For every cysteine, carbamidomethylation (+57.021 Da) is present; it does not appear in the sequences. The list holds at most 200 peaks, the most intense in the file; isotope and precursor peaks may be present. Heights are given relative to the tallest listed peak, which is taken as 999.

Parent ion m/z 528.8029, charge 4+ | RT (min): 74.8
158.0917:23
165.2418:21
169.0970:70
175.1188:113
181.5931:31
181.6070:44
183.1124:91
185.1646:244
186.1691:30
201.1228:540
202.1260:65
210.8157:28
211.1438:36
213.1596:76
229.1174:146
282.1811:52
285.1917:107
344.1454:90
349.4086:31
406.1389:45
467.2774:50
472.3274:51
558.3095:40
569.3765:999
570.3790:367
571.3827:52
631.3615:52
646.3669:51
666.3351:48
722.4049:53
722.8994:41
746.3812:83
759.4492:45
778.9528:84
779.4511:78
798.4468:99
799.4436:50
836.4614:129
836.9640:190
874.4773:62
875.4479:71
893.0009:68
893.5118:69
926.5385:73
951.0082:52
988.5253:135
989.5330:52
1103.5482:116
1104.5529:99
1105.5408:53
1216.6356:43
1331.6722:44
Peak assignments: y1 (175.1188); y4 (472.3274); y5 (569.3765); y5(2+) (285.1917); y8 (798.4468); y9 (926.5385); y13(2+) (722.4049); y14(2+) (778.9528); y15(2+) (836.4614); y16(2+) (893.0009); b2 (213.1596); y1-NH3 (158.0917); a2 (185.1646); internal-PA (169.0970); internal-LD-CO (201.1228); internal-LD (229.1174); internal-PAL (282.1811); internal-DLD (344.1454); a2+i (186.1691); internal-LD-CO+i (202.1260); y5+i (570.3790); y5+2i (571.3827); y14(2+)+i (779.4511); y8+i (799.4436); y15(2+)+i (836.9640)
Best candidate: VLDLDLFRVDKGGDPALIR, 99%
PTMs: none | Elemental formula: C95H158N26O28 | Theoretical neutral mass: 2111.1739 Da | Precursor mass error: +4.1 ppm | Cleavages seen: 10 of 18 | Protein's organism: Mus musculus | Measured neutral mass: 2111.182 Da

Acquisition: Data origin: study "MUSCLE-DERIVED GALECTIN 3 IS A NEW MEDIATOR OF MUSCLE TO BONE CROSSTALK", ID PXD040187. organism=Mus musculus. Digested with trypsin. Spectrometer: Q Exactive.